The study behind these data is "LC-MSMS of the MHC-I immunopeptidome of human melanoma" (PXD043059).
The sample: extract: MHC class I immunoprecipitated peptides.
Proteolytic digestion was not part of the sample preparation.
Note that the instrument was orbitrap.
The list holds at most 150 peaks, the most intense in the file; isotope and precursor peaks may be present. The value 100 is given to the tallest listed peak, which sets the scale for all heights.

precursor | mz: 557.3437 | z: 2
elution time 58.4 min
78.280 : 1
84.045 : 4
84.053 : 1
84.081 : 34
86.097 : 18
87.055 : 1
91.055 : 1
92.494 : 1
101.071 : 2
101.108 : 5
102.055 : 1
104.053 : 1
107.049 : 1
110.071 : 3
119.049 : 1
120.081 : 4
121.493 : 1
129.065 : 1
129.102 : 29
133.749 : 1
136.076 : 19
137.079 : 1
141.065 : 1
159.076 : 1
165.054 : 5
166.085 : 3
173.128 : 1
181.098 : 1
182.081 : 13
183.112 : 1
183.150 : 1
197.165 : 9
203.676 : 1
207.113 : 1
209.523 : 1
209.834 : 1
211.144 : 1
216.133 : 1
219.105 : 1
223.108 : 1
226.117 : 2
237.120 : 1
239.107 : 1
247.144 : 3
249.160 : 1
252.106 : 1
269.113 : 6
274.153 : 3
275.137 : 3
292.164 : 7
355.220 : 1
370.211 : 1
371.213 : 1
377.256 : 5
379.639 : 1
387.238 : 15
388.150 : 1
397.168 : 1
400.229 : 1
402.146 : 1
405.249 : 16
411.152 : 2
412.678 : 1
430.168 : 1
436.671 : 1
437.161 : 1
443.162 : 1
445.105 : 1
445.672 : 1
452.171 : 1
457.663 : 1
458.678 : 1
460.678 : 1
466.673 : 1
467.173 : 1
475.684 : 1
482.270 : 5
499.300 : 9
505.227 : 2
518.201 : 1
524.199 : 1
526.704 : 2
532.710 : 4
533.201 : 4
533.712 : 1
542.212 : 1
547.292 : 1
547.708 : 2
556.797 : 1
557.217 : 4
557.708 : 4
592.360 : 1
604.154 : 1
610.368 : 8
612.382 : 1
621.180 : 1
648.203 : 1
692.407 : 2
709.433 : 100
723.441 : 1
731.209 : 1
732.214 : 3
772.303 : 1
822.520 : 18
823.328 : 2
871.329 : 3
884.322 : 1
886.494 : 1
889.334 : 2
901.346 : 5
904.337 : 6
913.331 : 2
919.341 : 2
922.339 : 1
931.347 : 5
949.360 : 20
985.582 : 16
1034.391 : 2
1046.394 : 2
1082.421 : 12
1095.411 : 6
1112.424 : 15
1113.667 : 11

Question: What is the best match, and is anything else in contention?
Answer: KYIPLPQRV
Certainty: near certain, 99%
Runners-up: none

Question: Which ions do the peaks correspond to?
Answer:
84.05 imm Q-NH3
84.08 imm K-NH3
86.10 imm L/I
101.07 imm Q
101.11 a1
136.08 imm Y
137.08 imm Y isotope
183.15 int(IP-CO)
211.14 int(IP)
226.12 int(PQ)
274.15 b2-H2O
275.14 b2-NH3
292.16 b2
355.22 y6^2+
377.26 a3
387.24 b3-H2O
405.25 b3
482.27 y4-NH3
499.30 y4
592.36 int(PLPQR)
612.38 y5
692.41 y6-NH3
709.43 y6
822.52 y7
985.58 y8

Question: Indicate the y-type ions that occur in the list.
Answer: y4, y5, y6, y7 and y8.

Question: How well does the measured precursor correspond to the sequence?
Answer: +2.0 ppm, based on a calculated m/z of 557.3426.